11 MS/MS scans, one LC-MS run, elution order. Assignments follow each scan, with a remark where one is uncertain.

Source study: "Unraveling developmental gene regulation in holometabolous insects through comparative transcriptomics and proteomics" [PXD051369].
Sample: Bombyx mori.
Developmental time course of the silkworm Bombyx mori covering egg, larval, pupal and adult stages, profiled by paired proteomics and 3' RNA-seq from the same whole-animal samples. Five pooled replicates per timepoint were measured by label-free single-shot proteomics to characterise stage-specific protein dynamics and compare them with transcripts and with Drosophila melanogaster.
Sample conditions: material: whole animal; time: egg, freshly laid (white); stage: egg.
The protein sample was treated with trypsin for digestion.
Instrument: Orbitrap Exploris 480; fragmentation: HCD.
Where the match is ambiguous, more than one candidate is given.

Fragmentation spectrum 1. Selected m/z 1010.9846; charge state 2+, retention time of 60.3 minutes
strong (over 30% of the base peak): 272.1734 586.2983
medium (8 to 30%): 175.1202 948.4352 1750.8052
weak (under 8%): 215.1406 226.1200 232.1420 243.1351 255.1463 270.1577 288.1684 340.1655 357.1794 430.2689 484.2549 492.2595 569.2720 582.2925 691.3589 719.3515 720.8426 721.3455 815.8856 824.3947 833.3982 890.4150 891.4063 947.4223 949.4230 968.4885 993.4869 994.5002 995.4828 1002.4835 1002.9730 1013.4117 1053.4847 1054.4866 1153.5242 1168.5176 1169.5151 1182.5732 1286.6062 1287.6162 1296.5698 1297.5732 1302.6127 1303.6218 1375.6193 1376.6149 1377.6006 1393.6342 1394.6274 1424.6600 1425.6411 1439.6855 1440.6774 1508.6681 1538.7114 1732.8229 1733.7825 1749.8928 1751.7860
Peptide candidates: no peptide assigned

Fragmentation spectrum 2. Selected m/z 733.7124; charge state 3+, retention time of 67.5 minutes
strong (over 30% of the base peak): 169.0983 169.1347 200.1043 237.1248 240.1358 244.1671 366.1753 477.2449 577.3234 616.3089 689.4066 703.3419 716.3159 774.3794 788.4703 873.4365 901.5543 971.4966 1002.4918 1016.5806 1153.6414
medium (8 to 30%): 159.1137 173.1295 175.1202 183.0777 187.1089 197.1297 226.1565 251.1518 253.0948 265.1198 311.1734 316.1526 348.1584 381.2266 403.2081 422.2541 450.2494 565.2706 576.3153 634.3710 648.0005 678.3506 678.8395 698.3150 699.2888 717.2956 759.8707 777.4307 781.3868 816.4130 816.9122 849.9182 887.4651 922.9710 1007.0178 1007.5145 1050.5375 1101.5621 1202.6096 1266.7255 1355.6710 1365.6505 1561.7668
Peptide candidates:
1. VSAPVNLYHSH[Carbamidomethyl]DAWLAHPK (less likely)
2. VSAPVNLYH[Carbamidomethyl]SHDAWLAHPK (less likely)
3. VSAPVNLYHSHD[Carbamidomethyl]AWLAHPK (less likely)
Fragment assignments under the best match: 159.11 a2, 169.10 b2-H2O, 187.11 b2, 226.16 y2-H2O, 240.14 b3-H2O, 244.17 y2, 311.17 int PVN, 381.23 y3, 648.00 y16+++, 759.87 y12++, 816.41 y13++, 816.91 y13++ iso1, 873.44 y14++, 922.97 y15++, 971.50 y16++, 1007.02 y17++, 1007.51 y17++ iso1, 1050.54 y18++, 1355.67 y11

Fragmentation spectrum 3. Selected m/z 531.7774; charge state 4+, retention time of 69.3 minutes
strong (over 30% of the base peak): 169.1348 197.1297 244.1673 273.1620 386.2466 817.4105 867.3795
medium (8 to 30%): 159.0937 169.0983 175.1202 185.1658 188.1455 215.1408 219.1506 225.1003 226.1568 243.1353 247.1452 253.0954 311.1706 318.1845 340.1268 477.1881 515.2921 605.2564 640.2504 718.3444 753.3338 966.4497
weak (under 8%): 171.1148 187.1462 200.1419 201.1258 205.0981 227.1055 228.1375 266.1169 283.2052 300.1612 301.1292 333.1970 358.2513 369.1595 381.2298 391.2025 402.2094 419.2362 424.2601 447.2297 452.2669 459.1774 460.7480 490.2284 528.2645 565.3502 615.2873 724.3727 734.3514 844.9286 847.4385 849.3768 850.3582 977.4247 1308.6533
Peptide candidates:
1. VS[Dehydrated]APVNLYHSHDAWLAHPK (less likely)
Fragment assignments: 159.09 immonium W, 169.10 b2, 226.16 y2-H2O, 244.17 y2, 381.23 y3, 452.27 y4, 460.75 y8-NH3++, 565.35 y5, 844.93 y14++

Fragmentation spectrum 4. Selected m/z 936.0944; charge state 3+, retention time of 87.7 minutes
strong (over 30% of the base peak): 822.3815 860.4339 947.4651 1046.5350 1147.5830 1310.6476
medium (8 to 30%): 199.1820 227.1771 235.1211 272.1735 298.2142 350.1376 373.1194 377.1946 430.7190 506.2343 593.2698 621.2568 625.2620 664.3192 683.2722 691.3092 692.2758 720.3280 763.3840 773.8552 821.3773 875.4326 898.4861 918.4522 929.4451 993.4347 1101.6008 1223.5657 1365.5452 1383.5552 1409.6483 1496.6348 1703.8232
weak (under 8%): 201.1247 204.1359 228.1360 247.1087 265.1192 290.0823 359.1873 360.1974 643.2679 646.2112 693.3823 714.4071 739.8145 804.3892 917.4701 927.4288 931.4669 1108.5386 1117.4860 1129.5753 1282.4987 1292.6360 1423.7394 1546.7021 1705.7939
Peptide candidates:
1. KM[Oxidation]ETDVTGDC[Carbamidomethyl]ETLYTVSPVASEW[Oxidation]R (more likely than not)
Fragment assignments: 201.12 int VT, 247.11 int YT-H2O, 265.12 int YT, 290.08 int C[Carbamidomethyl]E, 359.19 y2-H2O, 377.19 y2, 430.72 y7++, 506.23 b4, 593.27 y4, 621.26 b5, 664.32 y5, 683.27 b12-H2O++, 692.28 b12++, 720.33 b6, 739.81 b13-H2O++, 763.38 y6, 821.38 b7, 860.43 y7, 929.45 y8-H2O, 947.47 y8, 993.43 b9, 1046.54 y9, 1129.58 y10-H2O, 1147.58 y10, 1282.50 b11, 1292.64 y11-H2O, 1310.65 y11, 1365.55 b12-H2O, 1383.56 b12, 1423.74 y12, 1496.63 b13

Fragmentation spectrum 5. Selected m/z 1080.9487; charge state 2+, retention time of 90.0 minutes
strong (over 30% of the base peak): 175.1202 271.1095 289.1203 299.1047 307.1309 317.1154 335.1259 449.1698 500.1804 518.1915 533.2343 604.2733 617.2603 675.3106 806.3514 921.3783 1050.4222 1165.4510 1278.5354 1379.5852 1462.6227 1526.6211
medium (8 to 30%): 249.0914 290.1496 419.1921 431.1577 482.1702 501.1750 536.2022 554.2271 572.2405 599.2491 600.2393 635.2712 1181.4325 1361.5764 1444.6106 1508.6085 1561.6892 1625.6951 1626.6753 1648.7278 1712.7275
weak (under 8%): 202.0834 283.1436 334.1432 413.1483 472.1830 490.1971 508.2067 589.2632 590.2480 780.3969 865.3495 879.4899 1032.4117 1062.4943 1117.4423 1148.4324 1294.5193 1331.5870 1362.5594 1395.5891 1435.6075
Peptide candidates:
1. [Acetyl]-EYNSVM[Oxidation]TLDEDMAANEDR (about even)
Fragment assignments: 175.12 y1, 202.08 int NS, 249.09 int M[Oxidation]T, 290.15 y2, 307.13 a2, 317.12 b2-H2O, 334.14 int SVM[Oxidation], 335.13 b2, 419.19 y3, 431.16 b3-H2O, 449.17 b3, 508.21 a4, 518.19 b4-H2O, 533.23 y4, 536.20 b4, 604.27 y5, 617.26 b5-H2O, 635.27 b5, 675.31 y6, 806.35 y7, 865.35 b7-H2O, 921.38 y8, 1032.41 y9-H2O, 1050.42 y9, 1148.43 y10-NH3, 1165.45 y10, 1278.54 y11, 1361.58 y12-H2O, 1362.56 y12-NH3, 1379.59 y12, 1462.62 y13-CH4SO, 1508.61 y13-H2O, 1526.62 y13, 1561.69 y14-CH4SO, 1625.70 y14, 1648.73 y15-CH4SO, 1712.73 y15

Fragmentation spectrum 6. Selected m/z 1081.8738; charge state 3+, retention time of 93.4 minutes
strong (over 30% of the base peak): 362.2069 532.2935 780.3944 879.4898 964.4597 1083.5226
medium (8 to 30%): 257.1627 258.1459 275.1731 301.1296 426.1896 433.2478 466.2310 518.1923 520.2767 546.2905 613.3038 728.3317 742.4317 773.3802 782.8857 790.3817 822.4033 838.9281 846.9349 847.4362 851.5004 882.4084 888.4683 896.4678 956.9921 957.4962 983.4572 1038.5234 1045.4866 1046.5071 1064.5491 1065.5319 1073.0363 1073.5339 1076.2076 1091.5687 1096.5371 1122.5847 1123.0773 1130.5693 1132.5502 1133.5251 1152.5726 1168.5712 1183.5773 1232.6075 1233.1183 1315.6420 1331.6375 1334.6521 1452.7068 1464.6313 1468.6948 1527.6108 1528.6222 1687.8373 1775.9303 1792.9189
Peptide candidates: not identified

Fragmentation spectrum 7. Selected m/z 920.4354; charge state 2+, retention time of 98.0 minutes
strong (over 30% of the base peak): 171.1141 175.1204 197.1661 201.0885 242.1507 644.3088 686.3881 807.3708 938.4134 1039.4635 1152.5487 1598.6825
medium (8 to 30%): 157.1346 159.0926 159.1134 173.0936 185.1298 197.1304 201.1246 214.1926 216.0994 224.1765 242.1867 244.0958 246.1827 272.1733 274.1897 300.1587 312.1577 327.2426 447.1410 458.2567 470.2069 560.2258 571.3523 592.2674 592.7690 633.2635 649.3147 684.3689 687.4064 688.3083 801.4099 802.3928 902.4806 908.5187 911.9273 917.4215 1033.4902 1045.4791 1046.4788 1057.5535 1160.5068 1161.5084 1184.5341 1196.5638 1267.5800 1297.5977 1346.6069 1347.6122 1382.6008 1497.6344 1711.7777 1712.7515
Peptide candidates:
1. KITDDDLTMYWDD[Dehydrated]VK (about even)
2. KITDDDLTMYWD[Dehydrated]DVK (about even)
Fragment assignments under the best match: 159.09 immonium W, 214.19 a2, 224.18 b2-H2O, 242.19 b2, 246.18 y2, 447.14 int TDDD, 458.26 b4, 644.31 y5, 688.31 b6, 801.41 b7, 807.37 y6, 911.93 precursor-NH3++, 938.41 y7, 1033.49 b9, 1039.46 y8, 1152.55 y9, 1196.56 b10, 1267.58 y10, 1382.60 y11, 1497.63 y12, 1598.68 y13, 1711.78 y14

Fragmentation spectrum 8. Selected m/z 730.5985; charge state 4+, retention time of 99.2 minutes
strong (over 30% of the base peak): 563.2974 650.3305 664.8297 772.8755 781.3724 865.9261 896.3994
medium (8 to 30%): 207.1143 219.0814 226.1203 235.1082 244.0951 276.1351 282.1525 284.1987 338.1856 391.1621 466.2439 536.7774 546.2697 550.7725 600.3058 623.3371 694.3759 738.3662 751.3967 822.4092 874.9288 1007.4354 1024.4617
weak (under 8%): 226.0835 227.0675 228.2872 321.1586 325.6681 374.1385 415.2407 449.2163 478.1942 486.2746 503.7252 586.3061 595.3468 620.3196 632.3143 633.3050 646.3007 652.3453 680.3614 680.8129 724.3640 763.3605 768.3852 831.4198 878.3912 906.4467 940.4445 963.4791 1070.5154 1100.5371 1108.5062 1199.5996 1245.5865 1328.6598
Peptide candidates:
1. AIVMAH[Carbamidomethyl]APDHVEFSVSFQDMSPQYR (about even)
2. AIVMAHAPD[Carbamidomethyl]HVEFSVSFQDMSPQYR (less likely)
3. AIVMAHAPDH[Carbamidomethyl]VEFSVSFQDMSPQYR (less likely)
Fragment assignments under the best match: 207.11 int FS-CO, 219.08 int MS, 226.12 int PQ, 235.11 int FS, 244.10 int QD, 276.14 int FQ, 282.15 y4++, 284.20 b3, 321.16 y2-NH3, 325.67 y5++, 338.19 y2, 391.16 int FQD, 415.24 b4, 449.22 y3-NH3, 466.24 y3, 478.19 int SFQD, 486.27 b5, 503.73 y8-H2O++, 546.27 y4-NH3, 550.77 b10++, 563.30 y4, 600.31 b11++, 632.31 y5-H2O, 633.31 y5-NH3, 650.33 y5, 664.83 b12++, 680.36 b6, 738.37 b13++, 751.40 b7, 763.36 y6-H2O, 772.88 b14-H2O++, 781.37 y6, 822.41 b15-H2O++, 831.42 b15++, 865.93 b16-H2O++, 874.93 b16++, 878.39 y7-H2O, 896.40 y7, 963.48 b9, 1007.44 y8-NH3, 1024.46 y8, 1100.54 b10, 1199.60 b11, 1328.66 b12

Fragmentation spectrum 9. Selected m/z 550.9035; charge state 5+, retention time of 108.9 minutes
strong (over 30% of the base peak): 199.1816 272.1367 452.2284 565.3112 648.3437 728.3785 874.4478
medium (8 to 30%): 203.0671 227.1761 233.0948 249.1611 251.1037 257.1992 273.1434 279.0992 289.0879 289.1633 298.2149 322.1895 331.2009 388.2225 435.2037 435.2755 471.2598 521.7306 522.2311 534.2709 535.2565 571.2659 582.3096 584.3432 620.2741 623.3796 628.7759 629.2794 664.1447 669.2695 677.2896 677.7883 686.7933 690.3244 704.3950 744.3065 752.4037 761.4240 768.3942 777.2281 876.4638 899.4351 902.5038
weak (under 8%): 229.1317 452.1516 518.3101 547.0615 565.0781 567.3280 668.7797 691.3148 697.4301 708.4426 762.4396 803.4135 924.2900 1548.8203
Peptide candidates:
1. KKPVALLMH[Carbamidomethyl]GLLGSADDWLLM[Oxidation]GPSK (less likely)
2. KKPVALLM[Carbamidomethyl]HGLLGSADDWLLM[Oxidation]GPSK (less likely)
3. KK[Carbamidomethyl]PVALLMHGLLGSADDWLLM[Oxidation]GPSK (less likely)
Fragment assignments under the best match: 257.20 b2, 331.20 y3, 388.22 y4, 471.26 y5-CH4SO, 535.26 y5, 584.34 y6-CH4SO, 623.38 b11++, 648.34 y6, 697.43 y7-CH4SO, 708.44 b13++, 761.42 y7, 902.50 b17++

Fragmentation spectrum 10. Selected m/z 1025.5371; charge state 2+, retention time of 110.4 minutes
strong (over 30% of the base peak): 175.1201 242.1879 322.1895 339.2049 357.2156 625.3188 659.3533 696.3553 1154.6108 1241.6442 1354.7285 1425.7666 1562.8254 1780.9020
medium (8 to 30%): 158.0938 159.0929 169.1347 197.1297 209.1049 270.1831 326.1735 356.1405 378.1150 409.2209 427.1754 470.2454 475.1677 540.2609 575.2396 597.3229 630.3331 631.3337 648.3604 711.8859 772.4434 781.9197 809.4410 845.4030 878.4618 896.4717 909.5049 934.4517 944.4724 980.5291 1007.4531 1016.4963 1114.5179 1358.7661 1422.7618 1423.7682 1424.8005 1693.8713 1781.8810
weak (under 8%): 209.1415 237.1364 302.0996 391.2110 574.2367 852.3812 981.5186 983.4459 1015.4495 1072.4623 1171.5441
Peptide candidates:
1. [Carbamidomethyl]-IVSMHALSPIVYMNYVR (more likely than not)
Fragment assignments: 158.09 y1-NH3, 175.12 y1, 209.10 int HA, 242.19 a2, 270.18 b2, 322.19 int HAL, 339.20 b3-H2O, 356.14 int SMH, 357.22 b3, 409.22 int HALS, 427.18 int SMHA, 470.25 b4-H2O, 597.32 a5, 625.32 b5, 696.36 b6, 781.92 y13++, 809.44 b7, 845.40 y6, 878.46 b8-H2O, 896.47 b8, 944.47 y7, 1154.61 y9, 1241.64 y10, 1354.73 y11, 1425.77 y12, 1562.83 y13, 1693.87 y14, 1780.90 y15

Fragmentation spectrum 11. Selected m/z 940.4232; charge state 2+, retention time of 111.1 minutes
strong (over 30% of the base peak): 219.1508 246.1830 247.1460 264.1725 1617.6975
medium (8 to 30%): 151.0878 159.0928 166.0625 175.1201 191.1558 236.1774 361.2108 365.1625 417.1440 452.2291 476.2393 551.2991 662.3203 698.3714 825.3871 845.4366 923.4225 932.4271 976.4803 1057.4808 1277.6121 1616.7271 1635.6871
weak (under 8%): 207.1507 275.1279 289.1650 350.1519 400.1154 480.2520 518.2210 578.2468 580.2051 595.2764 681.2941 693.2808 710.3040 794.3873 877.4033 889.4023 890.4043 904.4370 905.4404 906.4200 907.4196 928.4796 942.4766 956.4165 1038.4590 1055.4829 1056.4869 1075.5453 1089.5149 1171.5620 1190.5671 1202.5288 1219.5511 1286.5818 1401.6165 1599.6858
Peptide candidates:
1. KITDDDLTMYWDDVK with a sodium ion in place of a proton (+21.982 Da); the site is not settled (highly likely)
Fragment assignments: 159.09 immonium W, 246.18 y2, 361.21 y3, 417.14 int WDD, 476.24 y4, 480.25 b4, 578.25 b5-NH3, 595.28 b5, 662.32 y5, 693.28 b6-NH3, 710.30 b6, 825.39 y6, 906.42 b8-H2O, 907.42 b8-NH3, 956.42 y7, 1038.46 b9-NH3, 1055.48 b9, 1056.49 b9 iso1, 1057.48 y8